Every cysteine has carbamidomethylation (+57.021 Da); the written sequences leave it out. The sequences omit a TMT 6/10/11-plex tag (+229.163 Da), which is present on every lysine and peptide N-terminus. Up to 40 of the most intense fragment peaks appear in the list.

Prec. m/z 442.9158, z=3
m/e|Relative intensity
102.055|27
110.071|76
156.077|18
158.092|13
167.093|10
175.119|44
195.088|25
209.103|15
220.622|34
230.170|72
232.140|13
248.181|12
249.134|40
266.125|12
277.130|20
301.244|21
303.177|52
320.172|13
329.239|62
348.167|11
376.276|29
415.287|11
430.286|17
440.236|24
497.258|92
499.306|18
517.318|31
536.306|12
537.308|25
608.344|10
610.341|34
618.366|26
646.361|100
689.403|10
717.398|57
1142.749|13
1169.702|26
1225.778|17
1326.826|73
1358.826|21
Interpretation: VTSEALGHAGR - high, 99%
Molecular formula: C53[13C]4H96N17[15N]O18 | Bonds covered: 10 of 10 | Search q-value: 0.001 | Protein: D-ribitol-5-phosphate cytidylyltransferase (CRPPA, A4D126) | Residues: 315-325 | Species: Homo sapiens | Neutral mass: 1325.726 Da | Order not shown by the fragments: none
Peak annotations: y1 +R (175.119), y2 +G (232.140), y3 +A (303.177), y4 +H (440.236), y4^2 (220.622), y5 +G (497.258), y5^2 (249.134), y6 +L (610.341), b1 +V (329.239), b2 +T (430.286), b3 +S (517.318), b4 +E (646.361), b5 +A (717.398), y1-NH3 (158.092), b3-H2O (499.306), a1 (301.244), a4 (618.366), a5 (689.403), int GH-CO (167.093), int GH (195.088), int HA (209.103), int GHA (266.125), imm(E) (102.055), imm(H) (110.071), tag ion (230.170)

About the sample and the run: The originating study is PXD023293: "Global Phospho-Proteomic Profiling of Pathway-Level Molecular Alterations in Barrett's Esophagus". The biological material was derived from Homo sapiens. Experimental condition: material: esophageal biopsy; multiplexed: Barrett's esophagus, paired adjacent normal and non-Barrett's control biopsies. Protease: trypsin. For these measurements the instrument was Q Exactive HF-X. Where isotope peaks gave a fragment's charge, it was converted to its singly charged m/z.